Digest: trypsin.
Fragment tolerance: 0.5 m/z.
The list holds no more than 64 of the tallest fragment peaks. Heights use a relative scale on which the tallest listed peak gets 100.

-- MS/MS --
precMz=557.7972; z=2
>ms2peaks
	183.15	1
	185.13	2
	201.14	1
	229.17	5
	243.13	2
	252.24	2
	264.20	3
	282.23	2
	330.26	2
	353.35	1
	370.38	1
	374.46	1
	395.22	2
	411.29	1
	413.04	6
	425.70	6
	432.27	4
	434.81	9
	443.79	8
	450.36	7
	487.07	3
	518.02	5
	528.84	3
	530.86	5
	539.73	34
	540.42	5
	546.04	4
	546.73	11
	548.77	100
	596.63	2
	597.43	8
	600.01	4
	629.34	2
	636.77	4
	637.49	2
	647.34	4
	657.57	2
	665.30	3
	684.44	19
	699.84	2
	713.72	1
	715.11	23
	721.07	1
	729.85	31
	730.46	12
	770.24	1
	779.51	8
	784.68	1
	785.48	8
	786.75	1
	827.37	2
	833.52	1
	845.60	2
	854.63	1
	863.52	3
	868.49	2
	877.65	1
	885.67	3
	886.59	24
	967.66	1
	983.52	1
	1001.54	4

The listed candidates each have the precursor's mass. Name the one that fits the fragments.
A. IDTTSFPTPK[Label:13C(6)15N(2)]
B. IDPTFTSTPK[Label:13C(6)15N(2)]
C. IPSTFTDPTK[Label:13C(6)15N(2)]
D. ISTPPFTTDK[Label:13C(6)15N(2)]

IDTTSFPTPK[Label:13C(6)15N(2)], candidate A.

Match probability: 99%
What each peak is: 229.17 is b2, 252.24 is y2, 432.27 is y4-H2O, 434.81 is y8-H2O^2, 443.79 is y8^2, 450.36 is y4, 548.77 is parent-H2O^2, 597.43 is y5, 647.34 is b6-H2O, 665.30 is b6, 684.44 is y6, 785.48 is y7, 863.52 is b8, 868.49 is y8-H2O, 886.59 is y8, 1001.54 is y9